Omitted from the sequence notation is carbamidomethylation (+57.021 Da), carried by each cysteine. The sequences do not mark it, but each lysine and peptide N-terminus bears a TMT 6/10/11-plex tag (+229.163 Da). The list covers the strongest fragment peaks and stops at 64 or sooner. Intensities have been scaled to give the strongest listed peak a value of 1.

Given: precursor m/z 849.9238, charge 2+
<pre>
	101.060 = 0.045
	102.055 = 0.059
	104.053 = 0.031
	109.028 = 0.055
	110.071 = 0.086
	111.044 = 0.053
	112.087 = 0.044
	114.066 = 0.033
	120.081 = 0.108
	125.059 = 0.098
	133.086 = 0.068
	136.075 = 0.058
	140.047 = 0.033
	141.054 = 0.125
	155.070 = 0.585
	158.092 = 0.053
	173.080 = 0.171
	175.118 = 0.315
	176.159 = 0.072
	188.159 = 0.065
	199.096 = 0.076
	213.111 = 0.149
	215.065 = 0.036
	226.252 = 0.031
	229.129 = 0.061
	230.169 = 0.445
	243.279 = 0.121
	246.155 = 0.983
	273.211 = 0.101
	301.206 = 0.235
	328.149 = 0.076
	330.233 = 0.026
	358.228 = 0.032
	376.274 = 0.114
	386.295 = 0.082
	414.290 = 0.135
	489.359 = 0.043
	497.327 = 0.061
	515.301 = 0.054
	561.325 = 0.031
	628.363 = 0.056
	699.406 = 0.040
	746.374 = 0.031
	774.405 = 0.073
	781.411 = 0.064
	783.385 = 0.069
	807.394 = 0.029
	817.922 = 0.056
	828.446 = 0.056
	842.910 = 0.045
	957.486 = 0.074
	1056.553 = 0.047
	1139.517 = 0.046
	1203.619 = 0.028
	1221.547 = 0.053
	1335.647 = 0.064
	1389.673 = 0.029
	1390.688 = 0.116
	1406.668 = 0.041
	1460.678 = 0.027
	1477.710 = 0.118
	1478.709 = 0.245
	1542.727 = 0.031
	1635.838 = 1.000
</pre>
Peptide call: ALM[+15.9949]MAEEVFADAR
ID confidence: fairly high
Also possible: ALMM[+15.9949]AEEVFADAR (very low)
Explained intensity: 43% | Cleavages seen: 6 of 12 | Protein: VWFA domain-containing protein (NEMVEDRAFT_v1g94121, A7RUS5) | Taxon: Nematostella vectensis | Measured neutral mass: 1697.833 Da
Annotation, taking the likeliest candidate:
* 246.155 = y2
* 230.169 = intact tag
* 175.118 = y1
* 301.206 = b1
* 414.290 = b2
* 120.081 = immonium F
* 273.211 = a1
* 386.295 = a2
* 957.486 = b7-CH4SO
* 229.129 = y2-NH3
* 497.327 = b3-CH4SO
* 102.055 = immonium E
* 628.363 = b4-CH4SO
* 817.922 = parent-CH4SO^2
* 828.446 = b6-CH4SO
* 1221.547 = y11-CH4SO
* 158.092 = y1-NH3
* 1056.553 = b8-CH4SO
* 112.087 = immonium R-NH3
* 699.406 = b5-CH4SO
* 104.053 = immonium M
* 561.325 = b3
* 807.394 = y7
* 1203.619 = b9-CH4SO

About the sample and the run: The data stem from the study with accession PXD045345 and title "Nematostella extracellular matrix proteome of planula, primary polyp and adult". Derived from Nematostella vectensis. Sample details: material: decellularized mesoglea (extracellular matrix). Proteins were subjected to digestion with trypsin. The experiment used Q Exactive as its mass spectrometer.